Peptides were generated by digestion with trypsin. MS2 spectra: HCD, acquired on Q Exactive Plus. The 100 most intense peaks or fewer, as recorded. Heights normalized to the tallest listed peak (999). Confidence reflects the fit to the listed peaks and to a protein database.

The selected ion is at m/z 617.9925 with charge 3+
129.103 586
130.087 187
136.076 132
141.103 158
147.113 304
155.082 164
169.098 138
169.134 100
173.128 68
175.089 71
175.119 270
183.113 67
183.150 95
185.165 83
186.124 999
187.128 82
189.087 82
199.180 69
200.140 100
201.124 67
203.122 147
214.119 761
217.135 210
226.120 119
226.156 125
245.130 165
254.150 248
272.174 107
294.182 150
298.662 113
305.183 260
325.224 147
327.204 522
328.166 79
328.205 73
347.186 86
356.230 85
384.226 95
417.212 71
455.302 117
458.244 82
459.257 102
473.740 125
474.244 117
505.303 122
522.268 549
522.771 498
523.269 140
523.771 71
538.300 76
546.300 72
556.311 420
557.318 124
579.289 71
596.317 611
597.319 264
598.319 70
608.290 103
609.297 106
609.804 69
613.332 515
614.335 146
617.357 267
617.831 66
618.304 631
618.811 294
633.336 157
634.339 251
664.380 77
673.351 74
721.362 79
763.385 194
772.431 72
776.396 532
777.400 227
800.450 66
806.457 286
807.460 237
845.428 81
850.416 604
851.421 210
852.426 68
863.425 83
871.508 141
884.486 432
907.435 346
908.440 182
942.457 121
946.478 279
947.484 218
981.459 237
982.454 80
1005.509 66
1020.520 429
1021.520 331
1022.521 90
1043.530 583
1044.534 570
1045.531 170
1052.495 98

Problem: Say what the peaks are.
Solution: 147.113 y1 | 305.183 y3 | 505.303 y5 | 634.339 y6 | 763.385 y7 | 850.416 y8 | 981.459 y9 | 1052.495 y10 | 356.230 b3 | 455.302 b4 | 871.508 b8 | 129.103 y1-18 | 130.087 y1-17 | 200.140 y2-18 | 201.124 y2-17 | 851.421 y8 iso1 | 852.426 y8 iso2 | 982.454 y9 iso1

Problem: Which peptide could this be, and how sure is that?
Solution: VKQVPFTAMSEESISAK, firm, 99%
Probably co-isolated: NVLMYGPPGTGK/2 at m/z 617.32, with 214.119 b2 | 327.204 b3 | 458.244 b4 | 459.257 y5 | 556.311 y6 | 613.332 y7 | 776.396 y8 | 907.435 y9 | 1020.520 y10